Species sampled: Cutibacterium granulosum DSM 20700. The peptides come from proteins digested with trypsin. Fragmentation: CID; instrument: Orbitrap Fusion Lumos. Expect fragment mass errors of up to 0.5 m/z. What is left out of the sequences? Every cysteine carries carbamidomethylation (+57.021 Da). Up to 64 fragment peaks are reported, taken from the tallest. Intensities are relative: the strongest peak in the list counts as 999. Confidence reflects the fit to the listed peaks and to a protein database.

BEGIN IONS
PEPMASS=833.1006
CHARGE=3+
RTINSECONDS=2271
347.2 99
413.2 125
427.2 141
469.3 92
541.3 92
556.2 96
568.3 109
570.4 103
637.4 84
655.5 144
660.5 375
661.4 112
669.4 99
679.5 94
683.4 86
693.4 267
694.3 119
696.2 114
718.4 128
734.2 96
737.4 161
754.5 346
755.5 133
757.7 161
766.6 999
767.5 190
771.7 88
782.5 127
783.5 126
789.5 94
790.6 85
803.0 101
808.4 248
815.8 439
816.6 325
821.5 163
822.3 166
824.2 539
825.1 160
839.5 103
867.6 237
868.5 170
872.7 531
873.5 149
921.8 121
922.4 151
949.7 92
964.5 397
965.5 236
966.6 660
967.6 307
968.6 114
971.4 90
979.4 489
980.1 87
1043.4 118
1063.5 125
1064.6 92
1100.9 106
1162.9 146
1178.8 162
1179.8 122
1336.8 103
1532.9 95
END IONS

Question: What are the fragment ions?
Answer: 427.2 is y3 +HDR, 556.2 is y4 +E, 693.4 is y5 +H, 347.2 is y5²⁺, 808.4 is y6 +D, 964.5 is y8 +GV, 1063.5 is y9 +V, 660.5 is y12²⁺ +GAQ, 766.6 is y14²⁺ +PD, 815.8 is y15²⁺ +V, 872.7 is y16²⁺ +I, 979.4 is y18²⁺ +NV, 1100.9 is y20²⁺ +DK, 734.2 is y20³⁺, 413.2 is b4, 541.3 is b5 +K, 655.5 is b6 +N, 754.5 is b7 +V, 867.6 is b8 +I, 966.6 is b9 +V, 1178.8 is b11 +PD, 637.4 is b6-H2O, 949.7 is b9-NH3, 694.3 is y5 iso1, 755.5 is b7 iso1, 868.5 is b8 iso1, 965.5 is y8 iso1, 967.6 is b9 iso1, 1064.6 is y9 iso1, 1179.8 is b11 iso1

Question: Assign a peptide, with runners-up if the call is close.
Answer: AILDKNVIVPDGAQVGVDHEHDR
How sure: 99%

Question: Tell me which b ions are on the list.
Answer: b4, b5, b6, b7, b8, b9 and b11.

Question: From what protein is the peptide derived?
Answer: Glucose-1-phosphate adenylyltransferase (glgC, U1GBX8), residues 364 to 386.

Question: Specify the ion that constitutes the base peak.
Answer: It is y14²⁺ at m/z 766.6: the last 14 residues (PDGAQVGVDHEHDR), charge 2+.